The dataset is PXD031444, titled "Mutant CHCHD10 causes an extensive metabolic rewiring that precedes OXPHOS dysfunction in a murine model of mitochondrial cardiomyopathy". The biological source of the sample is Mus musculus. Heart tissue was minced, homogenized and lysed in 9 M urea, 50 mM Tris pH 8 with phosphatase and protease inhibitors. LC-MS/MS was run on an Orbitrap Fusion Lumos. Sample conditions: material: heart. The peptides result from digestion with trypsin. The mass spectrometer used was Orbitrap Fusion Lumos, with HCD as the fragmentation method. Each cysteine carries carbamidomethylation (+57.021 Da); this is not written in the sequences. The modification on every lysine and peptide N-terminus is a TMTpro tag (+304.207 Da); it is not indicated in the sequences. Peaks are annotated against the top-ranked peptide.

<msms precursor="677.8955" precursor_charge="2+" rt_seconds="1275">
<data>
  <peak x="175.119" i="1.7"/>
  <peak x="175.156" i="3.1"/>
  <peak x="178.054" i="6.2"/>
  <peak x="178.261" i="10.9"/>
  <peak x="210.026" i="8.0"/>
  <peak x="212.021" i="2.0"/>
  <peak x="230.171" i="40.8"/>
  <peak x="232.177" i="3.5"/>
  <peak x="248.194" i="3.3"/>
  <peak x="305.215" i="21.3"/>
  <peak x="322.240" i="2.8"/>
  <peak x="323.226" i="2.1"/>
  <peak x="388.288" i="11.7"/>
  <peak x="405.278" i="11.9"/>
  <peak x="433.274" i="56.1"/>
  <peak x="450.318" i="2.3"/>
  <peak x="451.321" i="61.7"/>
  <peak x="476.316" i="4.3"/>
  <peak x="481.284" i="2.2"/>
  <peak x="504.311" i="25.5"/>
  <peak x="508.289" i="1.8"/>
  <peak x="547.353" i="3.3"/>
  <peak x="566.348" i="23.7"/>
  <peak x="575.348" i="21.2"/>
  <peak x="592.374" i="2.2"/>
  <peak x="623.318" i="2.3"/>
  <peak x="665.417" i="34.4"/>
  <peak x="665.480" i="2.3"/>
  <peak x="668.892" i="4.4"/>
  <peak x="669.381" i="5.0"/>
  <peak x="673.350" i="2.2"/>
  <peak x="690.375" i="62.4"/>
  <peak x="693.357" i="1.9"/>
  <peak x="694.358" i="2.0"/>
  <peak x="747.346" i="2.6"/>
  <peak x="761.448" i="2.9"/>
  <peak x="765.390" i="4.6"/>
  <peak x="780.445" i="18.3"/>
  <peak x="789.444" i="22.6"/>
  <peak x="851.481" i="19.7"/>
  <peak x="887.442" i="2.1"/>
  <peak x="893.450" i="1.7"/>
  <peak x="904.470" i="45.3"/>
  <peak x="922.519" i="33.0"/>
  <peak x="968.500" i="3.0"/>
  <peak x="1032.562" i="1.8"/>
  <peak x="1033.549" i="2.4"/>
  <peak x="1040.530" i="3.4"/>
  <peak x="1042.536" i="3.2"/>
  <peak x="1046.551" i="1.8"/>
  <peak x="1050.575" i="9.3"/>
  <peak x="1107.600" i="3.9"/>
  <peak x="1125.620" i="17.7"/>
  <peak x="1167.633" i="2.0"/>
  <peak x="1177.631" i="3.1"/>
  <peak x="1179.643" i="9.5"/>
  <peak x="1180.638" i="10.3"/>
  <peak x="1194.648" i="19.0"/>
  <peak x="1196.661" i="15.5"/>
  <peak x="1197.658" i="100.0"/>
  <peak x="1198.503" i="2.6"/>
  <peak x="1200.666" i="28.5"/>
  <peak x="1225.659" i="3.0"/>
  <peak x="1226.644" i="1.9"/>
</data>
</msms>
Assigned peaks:
451.321 y1+
566.348 y2+
665.417 y3+
780.445 y4+
851.481 y5+
922.519 y6+
433.274 b1+
504.311 b2+
575.348 b3+
690.375 b4+
789.444 b5+
904.470 b6+
673.350 b4-NH3+
887.442 b6-NH3+
405.278 a1+
476.316 a2+
547.353 a3+
761.448 a5+
668.892 p-H2O++
669.381 p-NH3++
305.215 cleaved tag
Best hit: QAADVDK
Reliability: near certain
Mods: only the fixed ones | Mass error: +1.1 ppm | Share of listed intensity explained: 57% | Bond coverage: 6 of 6 | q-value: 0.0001 | Source protein: Flavin reductase (NADPH) (Blvrb, Q923D2) | Protein positions: 57-63 | Organism: Mus musculus | Observed mass: 1353.776 Da | Residues the ladder does not order: none